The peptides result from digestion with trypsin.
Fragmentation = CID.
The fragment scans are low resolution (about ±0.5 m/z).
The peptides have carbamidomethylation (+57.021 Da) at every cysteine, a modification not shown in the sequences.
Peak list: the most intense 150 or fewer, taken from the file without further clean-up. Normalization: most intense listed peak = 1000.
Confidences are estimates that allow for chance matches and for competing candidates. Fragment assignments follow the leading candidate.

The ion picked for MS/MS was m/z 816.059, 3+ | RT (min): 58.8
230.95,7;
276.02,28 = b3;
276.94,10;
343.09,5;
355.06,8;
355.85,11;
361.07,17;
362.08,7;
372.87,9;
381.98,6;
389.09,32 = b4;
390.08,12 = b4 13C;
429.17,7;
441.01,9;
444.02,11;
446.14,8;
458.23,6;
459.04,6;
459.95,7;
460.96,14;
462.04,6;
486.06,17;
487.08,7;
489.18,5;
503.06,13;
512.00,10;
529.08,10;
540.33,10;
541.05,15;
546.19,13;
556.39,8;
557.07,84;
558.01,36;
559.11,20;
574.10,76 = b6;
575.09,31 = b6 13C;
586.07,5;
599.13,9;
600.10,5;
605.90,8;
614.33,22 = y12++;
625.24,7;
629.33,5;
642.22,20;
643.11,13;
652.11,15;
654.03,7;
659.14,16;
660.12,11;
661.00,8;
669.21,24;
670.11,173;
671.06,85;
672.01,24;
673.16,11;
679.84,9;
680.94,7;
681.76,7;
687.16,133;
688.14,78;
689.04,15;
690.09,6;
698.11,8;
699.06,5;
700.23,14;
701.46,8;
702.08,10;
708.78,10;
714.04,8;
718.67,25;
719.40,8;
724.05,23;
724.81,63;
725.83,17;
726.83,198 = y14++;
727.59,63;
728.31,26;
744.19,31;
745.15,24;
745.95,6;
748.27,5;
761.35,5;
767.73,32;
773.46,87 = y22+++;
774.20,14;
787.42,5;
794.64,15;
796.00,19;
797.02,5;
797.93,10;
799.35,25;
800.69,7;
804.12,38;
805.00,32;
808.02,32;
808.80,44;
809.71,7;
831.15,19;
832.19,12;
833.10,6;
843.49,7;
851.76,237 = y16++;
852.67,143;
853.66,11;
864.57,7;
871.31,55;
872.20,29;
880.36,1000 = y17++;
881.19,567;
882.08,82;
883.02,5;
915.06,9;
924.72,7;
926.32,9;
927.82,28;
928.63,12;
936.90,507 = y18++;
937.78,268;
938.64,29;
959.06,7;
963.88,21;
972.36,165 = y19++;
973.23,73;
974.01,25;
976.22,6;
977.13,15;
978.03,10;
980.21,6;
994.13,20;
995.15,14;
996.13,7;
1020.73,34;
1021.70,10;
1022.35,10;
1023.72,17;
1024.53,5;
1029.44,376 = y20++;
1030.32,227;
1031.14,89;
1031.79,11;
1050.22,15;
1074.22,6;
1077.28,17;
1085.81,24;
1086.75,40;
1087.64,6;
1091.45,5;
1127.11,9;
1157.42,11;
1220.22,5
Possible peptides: {"GAFINALGSYPQFGTSGSSDDAKR": "99%"}
Elemental formula: C106H160N30O37
Monoisotopic mass: 2445.1561 Da
Share of listed intensity explained: 42%
Cleavages seen: 9 of 23
Precursor neutral mass: 2445.155 Da